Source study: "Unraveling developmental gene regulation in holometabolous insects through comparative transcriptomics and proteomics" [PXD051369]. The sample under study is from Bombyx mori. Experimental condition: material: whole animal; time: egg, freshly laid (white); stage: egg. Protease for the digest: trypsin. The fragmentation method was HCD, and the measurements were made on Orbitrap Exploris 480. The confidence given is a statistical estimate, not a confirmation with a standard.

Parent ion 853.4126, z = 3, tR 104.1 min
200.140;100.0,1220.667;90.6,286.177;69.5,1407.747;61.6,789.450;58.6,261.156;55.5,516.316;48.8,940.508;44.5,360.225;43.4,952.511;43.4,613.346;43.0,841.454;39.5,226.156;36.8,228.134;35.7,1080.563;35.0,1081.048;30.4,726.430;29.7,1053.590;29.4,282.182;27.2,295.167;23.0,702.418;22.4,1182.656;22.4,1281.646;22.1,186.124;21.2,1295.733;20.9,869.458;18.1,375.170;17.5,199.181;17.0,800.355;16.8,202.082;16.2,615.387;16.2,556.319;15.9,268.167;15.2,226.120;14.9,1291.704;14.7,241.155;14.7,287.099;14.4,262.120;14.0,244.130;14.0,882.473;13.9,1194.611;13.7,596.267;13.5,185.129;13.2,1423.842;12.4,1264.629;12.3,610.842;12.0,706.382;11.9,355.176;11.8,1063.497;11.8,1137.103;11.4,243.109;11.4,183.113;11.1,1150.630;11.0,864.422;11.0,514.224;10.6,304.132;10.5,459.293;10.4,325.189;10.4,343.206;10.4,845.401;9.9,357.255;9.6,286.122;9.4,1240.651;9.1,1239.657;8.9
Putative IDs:
- NIDGNVGFMDTLSNQYSSVGVVNK | 99%
Modified residues: none | Calculated monoisotopic mass: 2557.2119 Da | Error: +1.6 ppm | Cleavages seen: 13 of 23 | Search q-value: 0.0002 | Observed mass: 2557.216 Da
Annotation: 200.140 -> a2, 789.450 -> y8, 261.156 -> y2, 516.316 -> y5, 360.225 -> y3, 952.511 -> y9, 228.134 -> b2, 1080.563 -> y10, 702.418 -> y7, 1281.646 -> y12, 800.355 -> b8-NH3, 615.387 -> y6, 287.099 -> internal DGN, 244.130 -> y2-NH3, 1194.611 -> y11, 596.267 -> b6-NH3, 1264.629 -> y12-NH3, 514.224 -> b5, 459.293 -> y4